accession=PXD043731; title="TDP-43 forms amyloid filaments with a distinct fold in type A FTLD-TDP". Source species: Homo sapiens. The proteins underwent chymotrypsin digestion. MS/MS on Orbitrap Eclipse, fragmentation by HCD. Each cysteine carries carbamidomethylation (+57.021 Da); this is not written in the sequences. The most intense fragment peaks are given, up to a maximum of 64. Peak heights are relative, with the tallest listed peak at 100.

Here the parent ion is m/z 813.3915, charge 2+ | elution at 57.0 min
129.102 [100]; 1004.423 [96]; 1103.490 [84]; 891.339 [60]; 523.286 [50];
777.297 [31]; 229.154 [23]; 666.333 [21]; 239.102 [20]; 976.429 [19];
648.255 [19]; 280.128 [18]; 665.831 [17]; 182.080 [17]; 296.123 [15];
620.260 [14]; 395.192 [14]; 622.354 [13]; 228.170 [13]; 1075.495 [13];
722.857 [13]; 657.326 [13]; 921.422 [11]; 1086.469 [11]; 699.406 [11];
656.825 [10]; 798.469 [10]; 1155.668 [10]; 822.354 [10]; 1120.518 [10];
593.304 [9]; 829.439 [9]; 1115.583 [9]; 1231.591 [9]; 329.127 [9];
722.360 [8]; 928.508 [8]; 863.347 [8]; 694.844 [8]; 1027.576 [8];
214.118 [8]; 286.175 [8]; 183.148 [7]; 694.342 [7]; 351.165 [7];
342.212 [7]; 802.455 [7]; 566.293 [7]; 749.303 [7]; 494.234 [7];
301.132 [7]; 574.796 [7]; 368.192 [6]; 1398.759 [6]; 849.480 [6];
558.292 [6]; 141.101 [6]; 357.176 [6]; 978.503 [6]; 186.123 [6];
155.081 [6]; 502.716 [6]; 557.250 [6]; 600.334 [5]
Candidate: [Gln->pyro-Glu]-QAPACHENLVKVGGY [99%]
Chemical formula: C71H108N20O22S
Calculated mass: 1624.7668 Da
Cleavages seen: 13 of 14
Source protein: AP-2 complex subunit alpha-2 (AP2A2, O94973)
Location: 487-501
Fragment matches: {"182.080": "y1", "239.102": "y2", "296.123": "y3", "395.192": "y4", "523.286": "y5", "622.354": "y6", "849.480": "y8", "1115.583": "y10", "558.292": "y10^2", "722.360": "y13^2", "280.128": "b3", "351.165": "b4", "648.255": "b6", "777.297": "b7", "891.339": "b8", "1004.423": "b9", "502.716": "b9^2", "1103.490": "b10", "1231.591": "b11", "665.831": "b12^2", "694.342": "b13^2", "722.857": "b14^2", "1086.469": "b10-17", "656.825": "b12-18^2", "155.081": "a2", "620.260": "a6", "749.303": "a7", "863.347": "a8", "976.429": "a9", "1075.495": "a10", "214.118": "internal VGG", "228.170": "internal VK", "329.127": "internal PAC", "342.212": "internal KVGG", "357.176": "internal ENL", "494.234": "internal HENL", "657.326": "b12-18^2+i", "666.333": "b12^2+i", "694.844": "b13^2+i"}